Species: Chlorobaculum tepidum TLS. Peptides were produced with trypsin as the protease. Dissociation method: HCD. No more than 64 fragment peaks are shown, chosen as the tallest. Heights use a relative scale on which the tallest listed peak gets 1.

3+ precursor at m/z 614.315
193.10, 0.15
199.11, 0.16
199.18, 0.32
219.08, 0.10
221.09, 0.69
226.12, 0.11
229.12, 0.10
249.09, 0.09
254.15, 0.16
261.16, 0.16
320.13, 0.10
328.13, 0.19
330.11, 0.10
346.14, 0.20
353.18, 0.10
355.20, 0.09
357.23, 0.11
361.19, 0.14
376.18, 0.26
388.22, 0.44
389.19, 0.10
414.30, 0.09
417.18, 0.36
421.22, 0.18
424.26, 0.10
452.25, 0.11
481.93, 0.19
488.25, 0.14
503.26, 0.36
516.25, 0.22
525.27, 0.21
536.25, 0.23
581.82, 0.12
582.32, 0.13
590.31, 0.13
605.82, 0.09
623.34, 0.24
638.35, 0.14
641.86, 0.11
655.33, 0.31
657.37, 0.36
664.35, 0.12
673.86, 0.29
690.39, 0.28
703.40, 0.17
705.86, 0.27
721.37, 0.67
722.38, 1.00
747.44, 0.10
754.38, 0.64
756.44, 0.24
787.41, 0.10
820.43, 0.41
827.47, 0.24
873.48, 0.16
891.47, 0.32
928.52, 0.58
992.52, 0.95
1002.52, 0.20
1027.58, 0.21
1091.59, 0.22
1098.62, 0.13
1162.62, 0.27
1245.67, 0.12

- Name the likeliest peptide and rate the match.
  YGIPTM[+15.9949]AVTAVGKDM[+15.9949]VR (near certain, 99%)

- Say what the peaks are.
  421.22,y3
536.25,y4
664.35,y5
721.37,y6
361.19,y6(2+)
820.43,y7
891.47,y8
992.52,y9
1091.59,y10
1162.62,y11
581.82,y11(2+)
655.33,y12(2+)
705.86,y13(2+)
754.38,y14(2+)
503.26,y14(3+)
221.09,b2
357.23,y3-64
657.37,y6-64
756.44,y7-64
827.47,y8-64
928.52,y9-64
488.25,y9-17(2+)
1027.58,y10-64
623.34,y12-64(2+)
673.86,y13-64(2+)
722.38,y14-64(2+)
193.10,a2
320.13,int. TM[+15.9949]A
328.13,int. PTM[+15.9949]-18
346.14,int. PTM[+15.9949]
417.18,int. PTM[+15.9949]A
516.25,int. PTM[+15.9949]AV
582.32,y11(2+) isotope